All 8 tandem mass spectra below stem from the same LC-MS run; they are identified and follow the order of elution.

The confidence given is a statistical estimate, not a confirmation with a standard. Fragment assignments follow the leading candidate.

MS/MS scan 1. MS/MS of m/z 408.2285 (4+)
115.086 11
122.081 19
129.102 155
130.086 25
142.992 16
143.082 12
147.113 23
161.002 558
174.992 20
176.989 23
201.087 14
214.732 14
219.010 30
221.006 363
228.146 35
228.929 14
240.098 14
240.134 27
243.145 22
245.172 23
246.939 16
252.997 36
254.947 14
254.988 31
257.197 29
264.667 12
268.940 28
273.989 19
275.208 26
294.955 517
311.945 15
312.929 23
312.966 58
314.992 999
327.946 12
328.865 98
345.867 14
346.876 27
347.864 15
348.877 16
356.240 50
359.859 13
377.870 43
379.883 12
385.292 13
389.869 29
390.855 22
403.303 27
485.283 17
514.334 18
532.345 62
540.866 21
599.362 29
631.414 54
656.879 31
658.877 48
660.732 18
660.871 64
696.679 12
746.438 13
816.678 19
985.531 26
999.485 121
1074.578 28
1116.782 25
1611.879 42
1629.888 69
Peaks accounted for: 129.102 -> y1-H2O; 130.086 -> y1-NH3; 147.113 -> y1; 228.146 -> b2; 243.145 -> b4^2+; 257.197 -> y2-H2O; 275.208 -> y2; 356.240 -> b3; 385.292 -> y3-H2O; 403.303 -> y3; 485.283 -> b4; 514.334 -> y4-H2O; 532.345 -> y4; 631.414 -> y5; 746.438 -> y6; 985.531 -> y8-H2O; 999.485 -> b9; 1074.578 -> y9; 1629.888 -> prec
Proposed sequence: RAKEAAEQDVEKKK
Estimated confidence: 0.90
Other contenders: none
Bond coverage: 10 of 13
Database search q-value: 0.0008
Protein: Large ribosomal subunit protein eL13 (RPL13, P26373)
Protein positions: 198-211
Species: Homo sapiens

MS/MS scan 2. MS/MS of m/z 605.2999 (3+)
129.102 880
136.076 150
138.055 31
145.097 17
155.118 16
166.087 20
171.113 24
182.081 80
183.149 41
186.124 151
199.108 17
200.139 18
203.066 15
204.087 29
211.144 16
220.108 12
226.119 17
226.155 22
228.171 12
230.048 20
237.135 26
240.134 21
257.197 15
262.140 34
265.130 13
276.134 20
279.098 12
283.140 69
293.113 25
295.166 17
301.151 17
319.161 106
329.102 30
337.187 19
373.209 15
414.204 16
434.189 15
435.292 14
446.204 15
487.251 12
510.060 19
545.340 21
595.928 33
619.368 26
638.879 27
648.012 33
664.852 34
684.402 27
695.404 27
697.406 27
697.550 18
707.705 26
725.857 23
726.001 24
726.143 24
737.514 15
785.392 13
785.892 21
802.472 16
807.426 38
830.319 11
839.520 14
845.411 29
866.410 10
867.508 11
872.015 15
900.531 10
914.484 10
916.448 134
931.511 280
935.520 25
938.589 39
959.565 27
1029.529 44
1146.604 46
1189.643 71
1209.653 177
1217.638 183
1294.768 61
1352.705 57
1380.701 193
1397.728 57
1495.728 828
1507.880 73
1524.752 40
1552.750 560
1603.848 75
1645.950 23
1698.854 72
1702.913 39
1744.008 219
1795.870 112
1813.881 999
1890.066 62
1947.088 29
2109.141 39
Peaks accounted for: 136.076 -> immonium Y; 262.140 -> y2; 301.151 -> y3-H2O; 319.161 -> y3; 434.189 -> y4; 914.484 -> b8-NH3; 931.511 -> b8; 1146.604 -> b10; 1189.643 -> a11; 1217.638 -> b11; 1352.705 -> a12; 1380.701 -> b12; 1495.728 -> b13; 1524.752 -> a14; 1552.750 -> b14; 1813.881 -> prec
Proposed sequence: GRLLRGYDQSAYDGKD
Estimated confidence: 0.90
Other contenders: none
Bond coverage: 6 of 15
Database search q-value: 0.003
Protein: HLA class I histocompatibility antigen, C alpha chain (HLA-C, P10321)
Protein positions: 131-146
Species: Homo sapiens

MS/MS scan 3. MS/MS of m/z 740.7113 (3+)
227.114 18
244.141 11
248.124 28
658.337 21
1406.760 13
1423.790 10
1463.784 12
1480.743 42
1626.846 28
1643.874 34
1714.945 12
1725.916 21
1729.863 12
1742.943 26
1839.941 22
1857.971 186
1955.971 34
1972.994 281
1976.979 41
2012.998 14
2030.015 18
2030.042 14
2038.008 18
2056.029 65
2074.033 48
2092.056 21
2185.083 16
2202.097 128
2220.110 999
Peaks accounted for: 227.114 -> b2-NH3; 244.141 -> b2; 248.124 -> y2; 1406.760 -> b13-NH3; 1423.790 -> b13; 1463.784 -> b14-NH3; 1480.743 -> y13; 1626.846 -> b15-NH3; 1643.874 -> b15; 1714.945 -> a16; 1725.916 -> b16-NH3; 1742.943 -> b16; 1857.971 -> b17; 1955.971 -> b18-NH3; 1972.994 -> b18; 1976.979 -> y18; 2056.029 -> b19-H2O; 2074.033 -> b19; 2220.110 -> prec
Proposed sequence: SRPGRGEPRFIAVGYVDDTQ
Estimated confidence: 0.90
Other contenders: none
Bond coverage: 8 of 19
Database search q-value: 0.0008
Protein: HLA class I histocompatibility antigen, A alpha chain (HLA-A, P04439)
Protein positions: 37-56
Species: Homo sapiens

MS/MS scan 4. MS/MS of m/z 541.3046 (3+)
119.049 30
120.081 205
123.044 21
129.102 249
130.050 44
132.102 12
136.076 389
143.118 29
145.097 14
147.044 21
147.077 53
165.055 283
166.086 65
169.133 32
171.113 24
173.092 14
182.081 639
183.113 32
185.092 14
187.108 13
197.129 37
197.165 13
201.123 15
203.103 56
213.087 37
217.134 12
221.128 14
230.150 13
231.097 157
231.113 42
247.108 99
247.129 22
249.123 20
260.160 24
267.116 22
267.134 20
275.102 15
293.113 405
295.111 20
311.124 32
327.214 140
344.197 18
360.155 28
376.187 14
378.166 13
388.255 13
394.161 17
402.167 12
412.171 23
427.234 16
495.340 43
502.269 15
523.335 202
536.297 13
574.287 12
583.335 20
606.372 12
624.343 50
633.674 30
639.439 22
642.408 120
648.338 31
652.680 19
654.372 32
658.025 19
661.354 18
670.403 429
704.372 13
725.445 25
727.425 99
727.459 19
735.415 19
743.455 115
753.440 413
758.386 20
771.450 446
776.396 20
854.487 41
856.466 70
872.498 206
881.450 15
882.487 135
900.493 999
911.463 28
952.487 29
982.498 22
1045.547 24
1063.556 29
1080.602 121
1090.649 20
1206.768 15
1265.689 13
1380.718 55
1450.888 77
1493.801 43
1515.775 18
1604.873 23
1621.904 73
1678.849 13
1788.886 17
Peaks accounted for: 120.081 -> immonium F; 130.050 -> y1-NH3; 147.077 -> y1; 260.160 -> y2; 388.255 -> y3; 624.343 -> y10-H2O^2+; 648.338 -> y5; 758.386 -> y6-H2O; 776.396 -> y6; 1265.689 -> y10; 1380.718 -> y11; 1493.801 -> y12; 1621.904 -> prec
Proposed sequence: KIDFLTKQMEKIQ
Estimated confidence: 0.90
Other contenders: none
Bond coverage: 8 of 12
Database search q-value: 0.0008
Protein: Prefoldin subunit 5 (PFDN5, Q99471)
Protein positions: 106-118
Species: Homo sapiens
Further peaks fit a co-eluting peptide: VARPVFTEY/2 at m/z 541.29, with 171.113 -> b2; 182.081 -> y1; 311.124 -> y2; 327.214 -> b3; 412.171 -> y3; 523.335 -> b5; 670.403 -> b6; 771.450 -> b7; 900.493 -> b8; 911.463 -> y7; 982.498 -> y8

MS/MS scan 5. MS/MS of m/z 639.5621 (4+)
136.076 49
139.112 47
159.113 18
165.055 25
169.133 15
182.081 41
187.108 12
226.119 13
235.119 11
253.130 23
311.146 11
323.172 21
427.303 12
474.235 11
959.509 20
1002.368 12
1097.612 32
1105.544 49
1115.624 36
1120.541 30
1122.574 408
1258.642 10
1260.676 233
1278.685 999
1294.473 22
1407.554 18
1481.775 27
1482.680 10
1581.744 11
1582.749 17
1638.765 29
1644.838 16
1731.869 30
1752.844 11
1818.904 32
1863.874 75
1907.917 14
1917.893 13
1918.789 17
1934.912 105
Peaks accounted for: 136.076 -> immonium Y; 182.081 -> y1; 1482.680 -> b12; 1581.744 -> b13; 1582.749 -> b13 iso1; 1638.765 -> b14; 1863.874 -> b16; 1917.893 -> b17-NH3; 1934.912 -> b17
Proposed sequence: YSFHKESGRFQDVGPQAPVGSVY
Estimated confidence: 0.90
Other contenders: none
Bond coverage: 6 of 22
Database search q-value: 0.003
Protein: Drebrin-like protein (DBNL, Q9UJU6)
Protein positions: 140-162
Species: Homo sapiens

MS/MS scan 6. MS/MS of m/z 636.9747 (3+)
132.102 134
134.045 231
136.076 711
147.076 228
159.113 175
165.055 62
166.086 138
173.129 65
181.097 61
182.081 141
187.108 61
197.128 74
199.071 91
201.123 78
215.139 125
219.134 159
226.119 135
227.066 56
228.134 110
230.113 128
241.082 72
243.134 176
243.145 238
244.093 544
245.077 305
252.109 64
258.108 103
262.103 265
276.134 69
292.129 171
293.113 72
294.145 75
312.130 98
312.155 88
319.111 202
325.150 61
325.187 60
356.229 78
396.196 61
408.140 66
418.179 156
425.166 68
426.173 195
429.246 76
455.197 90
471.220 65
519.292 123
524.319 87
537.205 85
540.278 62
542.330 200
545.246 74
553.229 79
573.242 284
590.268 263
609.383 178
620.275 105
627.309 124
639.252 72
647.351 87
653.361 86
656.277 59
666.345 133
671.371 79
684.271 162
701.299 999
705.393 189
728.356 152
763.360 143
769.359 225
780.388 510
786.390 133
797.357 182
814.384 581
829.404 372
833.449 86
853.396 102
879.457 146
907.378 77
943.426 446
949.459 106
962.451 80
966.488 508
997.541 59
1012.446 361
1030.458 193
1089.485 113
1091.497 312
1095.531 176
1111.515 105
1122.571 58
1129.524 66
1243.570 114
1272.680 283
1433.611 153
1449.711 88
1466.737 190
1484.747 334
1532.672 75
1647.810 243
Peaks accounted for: 134.045 -> y1; 136.076 -> immonium Y; 147.076 -> a2; 159.113 -> int SV-CO; 187.108 -> int SV; 215.139 -> int LE-CO; 243.134 -> int LE; 243.145 -> int NK; 244.093 -> y2-H2O; 245.077 -> y2-NH3; 252.109 -> int HN; 262.103 -> y2; 276.134 -> int FQ; 292.129 -> int YQ; 312.130 -> b3; 356.229 -> int NKL; 408.140 -> y3-NH3; 425.166 -> y3; 426.173 -> b4; 429.246 -> int SVNK; 519.292 -> int NKLY; 545.246 -> a5; 573.242 -> b5; 666.345 -> y5; 684.271 -> b6-NH3; 701.299 -> b6; 763.360 -> y6-NH3; 780.388 -> y6; 786.390 -> a7; 797.357 -> b7-NH3; 814.384 -> b7; 879.457 -> y7; 943.426 -> b8; 949.459 -> y8-NH3; 966.488 -> y8; 1012.446 -> b9-H2O; 1030.458 -> b9; 1095.531 -> y9; 1111.515 -> b10-H2O; 1129.524 -> b10; 1243.570 -> b11; 1466.737 -> b13-H2O; 1484.747 -> b13; 1647.810 -> b14
Proposed sequence: SSHNFQLESVNKLYQD
Estimated confidence: 0.99
Other contenders: none
Bond coverage: 12 of 15
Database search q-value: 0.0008
Protein: Golgi membrane protein 1 (GOLM1, Q8NBJ4)
Protein positions: 86-101
Species: Homo sapiens

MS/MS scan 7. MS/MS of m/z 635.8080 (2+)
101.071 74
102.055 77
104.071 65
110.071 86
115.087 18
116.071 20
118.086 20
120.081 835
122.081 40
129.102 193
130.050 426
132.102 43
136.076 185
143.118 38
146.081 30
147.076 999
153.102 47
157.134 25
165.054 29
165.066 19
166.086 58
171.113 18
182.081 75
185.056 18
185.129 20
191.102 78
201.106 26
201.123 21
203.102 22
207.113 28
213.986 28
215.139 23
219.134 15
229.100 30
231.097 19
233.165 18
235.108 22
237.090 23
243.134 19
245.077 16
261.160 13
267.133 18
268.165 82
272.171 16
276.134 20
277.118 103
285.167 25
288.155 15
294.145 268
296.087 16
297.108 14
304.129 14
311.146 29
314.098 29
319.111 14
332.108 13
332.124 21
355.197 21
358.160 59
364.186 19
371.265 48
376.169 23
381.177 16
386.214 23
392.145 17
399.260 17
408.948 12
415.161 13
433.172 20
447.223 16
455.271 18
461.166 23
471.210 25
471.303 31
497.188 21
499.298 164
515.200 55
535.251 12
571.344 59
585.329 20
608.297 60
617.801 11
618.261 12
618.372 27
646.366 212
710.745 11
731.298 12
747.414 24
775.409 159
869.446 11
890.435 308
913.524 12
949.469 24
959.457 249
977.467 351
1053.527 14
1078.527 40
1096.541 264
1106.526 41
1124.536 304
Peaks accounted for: 101.071 -> immonium Q; 102.055 -> immonium E; 120.081 -> immonium F; 130.050 -> y1-NH3; 147.076 -> y1; 207.113 -> int SF-CO; 215.139 -> int TL; 233.165 -> int LF-CO; 235.108 -> int SF; 245.077 -> int ED; 261.160 -> int LF; 276.134 -> y2-H2O; 277.118 -> y2-NH3; 285.167 -> b2; 294.145 -> y2; 314.098 -> int EDS-H2O; 332.108 -> int EDS; 381.177 -> y3; 386.214 -> b3; 392.145 -> int FED; 471.303 -> a4; 499.298 -> b4; 618.372 -> a5; 646.366 -> b5; 747.414 -> a6; 775.409 -> b6; 890.435 -> b7; 949.469 -> a8; 959.457 -> b8-H2O; 977.467 -> b8; 1096.541 -> a9; 1106.526 -> b9-H2O; 1124.536 -> b9
Proposed sequence: RQTLFEDSFQ
Estimated confidence: 0.99
Other contenders: none
Bond coverage: 8 of 9
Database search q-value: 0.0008

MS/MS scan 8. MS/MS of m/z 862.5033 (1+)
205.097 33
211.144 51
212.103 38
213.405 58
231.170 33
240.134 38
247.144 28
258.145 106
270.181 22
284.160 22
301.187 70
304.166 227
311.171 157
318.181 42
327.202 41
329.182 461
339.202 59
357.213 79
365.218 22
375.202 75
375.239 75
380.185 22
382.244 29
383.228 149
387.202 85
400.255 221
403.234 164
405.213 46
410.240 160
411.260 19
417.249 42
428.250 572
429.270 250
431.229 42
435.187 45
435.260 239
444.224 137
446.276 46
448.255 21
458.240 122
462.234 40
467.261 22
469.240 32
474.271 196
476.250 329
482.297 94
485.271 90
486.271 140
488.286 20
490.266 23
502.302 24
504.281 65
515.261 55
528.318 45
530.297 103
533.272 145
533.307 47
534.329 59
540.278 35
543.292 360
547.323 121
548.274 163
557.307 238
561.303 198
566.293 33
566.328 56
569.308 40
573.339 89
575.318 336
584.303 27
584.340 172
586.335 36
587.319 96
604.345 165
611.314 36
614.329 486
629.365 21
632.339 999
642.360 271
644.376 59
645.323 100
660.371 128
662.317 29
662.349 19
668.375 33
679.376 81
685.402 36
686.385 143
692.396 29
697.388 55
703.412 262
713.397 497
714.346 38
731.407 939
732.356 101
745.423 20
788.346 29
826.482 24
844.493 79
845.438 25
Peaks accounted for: 205.097 -> int FG; 231.170 -> y2; 247.144 -> int VF; 258.145 -> b3; 270.181 -> y3-H2O; 301.187 -> a4; 304.166 -> int VFG; 311.171 -> b4-H2O; 318.181 -> int AVF; 329.182 -> b4; 375.202 -> int AVFG; 400.255 -> a5; 403.234 -> int VFGV; 405.213 -> int SAVF; 410.240 -> b5-H2O; 417.249 -> y4-H2O; 428.250 -> b5; 435.260 -> y4; 534.329 -> y5; 547.323 -> a6; 557.307 -> b6-H2O; 575.318 -> b6; 604.345 -> a7; 614.329 -> b7-H2O; 632.339 -> b7; 692.396 -> y7; 703.412 -> a8; 713.397 -> b8-H2O; 731.407 -> b8; 745.423 -> y8-H2O; 844.493 -> prec-H2O
Proposed sequence: VASAVFGVI
Estimated confidence: 0.99
Other contenders: none
Bond coverage: 7 of 8
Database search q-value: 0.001
Protein: WD repeat-containing protein 3 (WDR3, Q9UNX4)
Protein positions: 11-19
Species: Homo sapiens

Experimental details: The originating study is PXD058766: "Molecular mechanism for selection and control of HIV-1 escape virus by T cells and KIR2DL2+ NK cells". The study's record names Homo sapiens and Human immunodeficiency virus 1. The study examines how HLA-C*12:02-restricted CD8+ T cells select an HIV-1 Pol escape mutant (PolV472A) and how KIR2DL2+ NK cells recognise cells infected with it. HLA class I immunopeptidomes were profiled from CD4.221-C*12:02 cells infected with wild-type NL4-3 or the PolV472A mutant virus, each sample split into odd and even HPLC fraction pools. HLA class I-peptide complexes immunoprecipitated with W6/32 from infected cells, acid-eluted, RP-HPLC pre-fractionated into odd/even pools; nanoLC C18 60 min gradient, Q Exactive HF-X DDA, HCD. Sample conditions: strain: CD4.221-C*12:02; material: B lymphoblastoid cells; treatment: HIV-1 NL4-3 PolV472A infection; genotype: virus Pol V472A mutant; time: 3 days post infection; extract: HLA class I peptides (W6/32 immunoprecipitation); fraction: odd fraction pool. Take into account that no protease digestion was applied to these peptides.